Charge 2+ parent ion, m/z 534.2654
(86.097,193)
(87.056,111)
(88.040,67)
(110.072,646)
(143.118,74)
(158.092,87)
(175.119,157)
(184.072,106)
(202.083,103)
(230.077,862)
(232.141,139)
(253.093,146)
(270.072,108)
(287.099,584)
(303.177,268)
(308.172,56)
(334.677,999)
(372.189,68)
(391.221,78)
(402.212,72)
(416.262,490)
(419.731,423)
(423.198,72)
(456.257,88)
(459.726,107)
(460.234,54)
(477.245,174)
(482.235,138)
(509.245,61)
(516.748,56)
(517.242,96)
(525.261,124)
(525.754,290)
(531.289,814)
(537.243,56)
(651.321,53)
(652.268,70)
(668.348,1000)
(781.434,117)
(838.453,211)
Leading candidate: NDGLHDIAGR
How sure: 0.99
Chemical formula: C43H70N16O16 | Theoretical neutral mass: 1066.5156 Da | Matched intensity: 91% | Cleavages seen: 9 of 9 | Source protein: Formyl transferase N-terminal domain-containing protein (Pden_0090, A1AY63) | Protein's organism: Paracoccus denitrificans | Measured neutral mass: 1066.516 Da | Residues whose order the peaks leave open: none
Peak annotations:
y6: 668.348
y6²⁺: 334.677
b2: 230.077
y5: 531.289
imm H: 110.072
b3: 287.099
y4: 416.262
y8²⁺: 419.731
parent-NH3²⁺: 525.754
y3: 303.177
y8: 838.453
imm L/I: 86.097
y9²⁺: 477.245
y1: 175.119
int HD: 253.093
y2: 232.141
parent-H2O²⁺: 525.261
y7: 781.434
a1: 87.056
b3-NH3: 270.072
a2: 202.083
y1-NH3: 158.092
y7²⁺: 391.221
int DGLH: 423.198
b6: 652.268
imm D: 88.040
a5: 509.245
int GLH: 308.172
b5: 537.243
y6-NH3: 651.321

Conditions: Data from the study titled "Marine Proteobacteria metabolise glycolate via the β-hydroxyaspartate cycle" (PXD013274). The specimen is from Paracoccus denitrificans PD1222. Experimental condition: strain: PD1222; material: cells; time: mid-exponential phase; extract: SDS lysate, tryptic peptides (SP3). Proteolysis was carried out with trypsin. Recorded on Q Exactive.